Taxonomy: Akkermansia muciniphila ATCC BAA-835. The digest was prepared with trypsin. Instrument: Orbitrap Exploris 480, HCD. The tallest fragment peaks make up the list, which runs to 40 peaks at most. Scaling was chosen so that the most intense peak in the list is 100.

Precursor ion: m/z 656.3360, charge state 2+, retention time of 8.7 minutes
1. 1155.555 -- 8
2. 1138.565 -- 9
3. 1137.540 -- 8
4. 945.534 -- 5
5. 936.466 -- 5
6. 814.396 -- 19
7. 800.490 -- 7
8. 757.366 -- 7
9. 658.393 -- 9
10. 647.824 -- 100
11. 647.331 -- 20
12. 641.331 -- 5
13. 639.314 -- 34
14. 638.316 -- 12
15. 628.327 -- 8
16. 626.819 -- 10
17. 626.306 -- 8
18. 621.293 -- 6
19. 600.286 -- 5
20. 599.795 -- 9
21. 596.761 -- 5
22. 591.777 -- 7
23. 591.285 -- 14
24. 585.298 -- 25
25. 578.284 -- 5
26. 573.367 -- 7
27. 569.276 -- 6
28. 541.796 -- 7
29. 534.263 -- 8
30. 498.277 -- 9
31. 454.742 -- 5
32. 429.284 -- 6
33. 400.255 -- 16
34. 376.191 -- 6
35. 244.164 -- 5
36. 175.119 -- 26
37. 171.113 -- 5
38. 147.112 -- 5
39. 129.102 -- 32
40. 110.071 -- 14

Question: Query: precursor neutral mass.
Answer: Multiplying (m/z − 1.00728) by 2 gives a neutral mass of 1310.657 Da.

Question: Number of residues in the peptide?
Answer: It contains 11 residues.

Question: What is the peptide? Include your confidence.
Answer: INNRGPFHSNR, very high

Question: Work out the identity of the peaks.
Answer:
ion	m/z
imm(H)	110.071
y1	175.119
y3	376.191
b4	498.277
y9-NH3++	534.263
b10++	569.276
y10-NH3++	591.285
y10++	599.795
precursor-H2O++	647.331
precursor-NH3++	647.824
y6	757.366
y7	814.396
b8	936.466
b10	1137.540